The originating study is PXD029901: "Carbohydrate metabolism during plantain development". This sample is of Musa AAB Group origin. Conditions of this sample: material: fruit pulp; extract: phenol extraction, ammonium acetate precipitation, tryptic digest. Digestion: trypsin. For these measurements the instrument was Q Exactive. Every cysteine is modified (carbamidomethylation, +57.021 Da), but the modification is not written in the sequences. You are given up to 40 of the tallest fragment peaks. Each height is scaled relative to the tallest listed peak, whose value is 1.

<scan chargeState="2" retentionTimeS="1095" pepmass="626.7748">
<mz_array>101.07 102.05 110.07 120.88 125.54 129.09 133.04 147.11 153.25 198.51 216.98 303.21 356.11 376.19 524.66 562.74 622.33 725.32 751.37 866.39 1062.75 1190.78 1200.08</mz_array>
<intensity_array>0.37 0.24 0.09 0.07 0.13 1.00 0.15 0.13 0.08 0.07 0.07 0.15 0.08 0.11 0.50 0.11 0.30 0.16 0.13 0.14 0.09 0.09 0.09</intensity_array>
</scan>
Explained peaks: a2+ at 101.07; imm. E at 102.05; y1+ at 147.11; y2+ at 303.21; y6++ at 376.19; y9++ at 562.74; y5+ at 622.33; y6+ at 751.37; y7+ at 866.39
Likeliest peptide: GAEEDEGFDRK
Conf.: 99%
Mods: none | Chemical formula: C51H77N15O22 | Monoisotopic mass: 1251.5368 Da | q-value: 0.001